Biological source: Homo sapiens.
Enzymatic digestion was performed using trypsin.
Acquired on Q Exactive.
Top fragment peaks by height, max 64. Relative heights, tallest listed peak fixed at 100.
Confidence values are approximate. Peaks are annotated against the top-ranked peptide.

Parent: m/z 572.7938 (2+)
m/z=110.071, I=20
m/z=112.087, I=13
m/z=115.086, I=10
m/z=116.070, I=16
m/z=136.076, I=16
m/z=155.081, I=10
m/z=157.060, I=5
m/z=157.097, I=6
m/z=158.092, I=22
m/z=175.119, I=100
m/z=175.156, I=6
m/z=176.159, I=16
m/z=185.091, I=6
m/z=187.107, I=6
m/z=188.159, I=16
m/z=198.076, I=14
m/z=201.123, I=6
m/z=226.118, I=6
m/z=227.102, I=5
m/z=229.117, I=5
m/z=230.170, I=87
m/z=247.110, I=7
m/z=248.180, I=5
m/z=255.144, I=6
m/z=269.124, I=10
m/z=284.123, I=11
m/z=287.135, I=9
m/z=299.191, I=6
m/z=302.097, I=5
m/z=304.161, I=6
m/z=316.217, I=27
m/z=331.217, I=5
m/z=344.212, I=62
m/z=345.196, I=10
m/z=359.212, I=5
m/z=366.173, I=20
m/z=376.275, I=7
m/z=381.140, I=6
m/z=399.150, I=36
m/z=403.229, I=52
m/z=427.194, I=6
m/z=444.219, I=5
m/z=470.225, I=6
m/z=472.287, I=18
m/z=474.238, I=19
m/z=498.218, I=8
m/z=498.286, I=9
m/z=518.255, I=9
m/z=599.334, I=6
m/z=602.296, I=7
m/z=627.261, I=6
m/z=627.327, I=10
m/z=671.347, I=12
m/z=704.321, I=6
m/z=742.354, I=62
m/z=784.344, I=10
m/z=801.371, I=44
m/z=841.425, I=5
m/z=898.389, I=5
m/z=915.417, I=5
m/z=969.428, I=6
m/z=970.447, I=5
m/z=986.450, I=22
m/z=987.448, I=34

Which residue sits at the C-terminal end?
Arginine [R].

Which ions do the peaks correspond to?
175.119 [y1 +R], 304.161 [y2 +E], 403.229 [y3 +V], 518.255 [y4 +D], 704.321 [y6 +GE], 801.371 [y7 +P], 344.212 [b1 +[TMT6plex]-N], 498.286 [b3 +PG], 627.327 [b4 +E], 742.354 [b5 +D], 841.425 [b6 +V], 158.092 [y1-NH3], 287.135 [y2-NH3], 784.344 [y7-NH3], 316.217 [a1], 599.334 [a4], 155.081 [int. PG], 201.123 [int. VE-CO], 229.117 [int. VE], 284.123 [int. PGE], 302.097 [int. GED], 399.150 [int. PGED], 498.218 [int. PGEDV], 627.261 [int. PGEDVE], 112.087 [imm. R-NH3], 230.170 [cleaved tag]

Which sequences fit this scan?
[TMT6plex]-NPGEDVER
Confidence in the match: very high
Not ruled out: none found

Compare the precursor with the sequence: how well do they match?
Theoretical m/z = 572.7934, thus error = +0.6 ppm.

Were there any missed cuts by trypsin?
No.

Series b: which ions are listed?
b1, b3, b4, b5 and b6.